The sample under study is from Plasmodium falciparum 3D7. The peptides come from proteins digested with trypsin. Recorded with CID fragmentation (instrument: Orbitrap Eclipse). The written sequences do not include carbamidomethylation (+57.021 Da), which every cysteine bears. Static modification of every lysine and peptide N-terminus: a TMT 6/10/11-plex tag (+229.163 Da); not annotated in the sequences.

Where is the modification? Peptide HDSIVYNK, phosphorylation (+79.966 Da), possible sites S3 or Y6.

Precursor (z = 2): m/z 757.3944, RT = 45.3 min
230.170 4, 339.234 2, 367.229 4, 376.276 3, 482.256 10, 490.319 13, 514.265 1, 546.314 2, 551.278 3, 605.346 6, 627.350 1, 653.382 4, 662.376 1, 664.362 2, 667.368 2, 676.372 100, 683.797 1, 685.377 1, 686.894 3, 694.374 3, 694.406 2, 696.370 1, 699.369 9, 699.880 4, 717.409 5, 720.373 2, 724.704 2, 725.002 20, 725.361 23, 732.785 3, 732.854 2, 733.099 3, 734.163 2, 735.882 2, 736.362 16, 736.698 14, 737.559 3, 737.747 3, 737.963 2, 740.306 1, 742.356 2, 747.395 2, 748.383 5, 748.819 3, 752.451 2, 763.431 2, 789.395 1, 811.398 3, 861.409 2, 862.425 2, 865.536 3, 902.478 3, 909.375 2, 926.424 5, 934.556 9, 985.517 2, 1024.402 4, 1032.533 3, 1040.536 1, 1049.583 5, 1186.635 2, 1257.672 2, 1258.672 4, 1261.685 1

Position of the modification: S3. Written out: HDS[+79.9663]IVYNK. Modification at S3 explains y3 at 653.382, y4 at 752.451 and y5 at 865.536; modification at Y6 does not.

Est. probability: 99%
Labelled peaks:
230.170  tag ion
339.234  a1
367.229  b1
376.276  y1
482.256  b2
490.319  y2
551.278  b3-98
653.382  y3
664.362  b4-98
748.383  p-18^2+
752.451  y4
763.431  b5-98
861.409  b5
865.536  y5
934.556  y6-98
1032.533  y6
1040.536  b7-98
1049.583  y7-98